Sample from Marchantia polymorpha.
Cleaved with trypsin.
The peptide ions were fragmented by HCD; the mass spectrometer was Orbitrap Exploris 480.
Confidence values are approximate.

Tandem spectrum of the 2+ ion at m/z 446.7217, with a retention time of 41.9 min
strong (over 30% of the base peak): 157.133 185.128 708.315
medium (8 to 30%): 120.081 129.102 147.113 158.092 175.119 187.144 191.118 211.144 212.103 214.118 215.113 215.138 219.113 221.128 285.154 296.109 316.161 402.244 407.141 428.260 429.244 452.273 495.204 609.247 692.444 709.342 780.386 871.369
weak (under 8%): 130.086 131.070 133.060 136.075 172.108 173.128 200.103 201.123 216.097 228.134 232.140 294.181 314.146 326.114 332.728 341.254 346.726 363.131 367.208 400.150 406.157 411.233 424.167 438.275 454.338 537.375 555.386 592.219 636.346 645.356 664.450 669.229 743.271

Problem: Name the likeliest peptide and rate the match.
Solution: AIVNAQC[Methylthio]K (prob. 99%)

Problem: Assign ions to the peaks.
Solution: y1-H2O+ (129.102); y1-NH3+ (130.086); y1+ (147.113); a2+ (157.133); b2+ (185.128); int VNA (285.154); y2+ (296.109); int NAQ (314.146); y3-H2O+ (406.157); y3-NH3+ (407.141); y3+ (424.167); y4+ (495.204); y5-NH3+ (592.219); y5+ (609.247); y6+ (708.315)

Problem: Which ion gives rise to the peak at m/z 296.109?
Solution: The peak at m/z 296.109 comes from y2+, that is, the last 2 residues (CK), charge 1+.

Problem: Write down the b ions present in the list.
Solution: b2.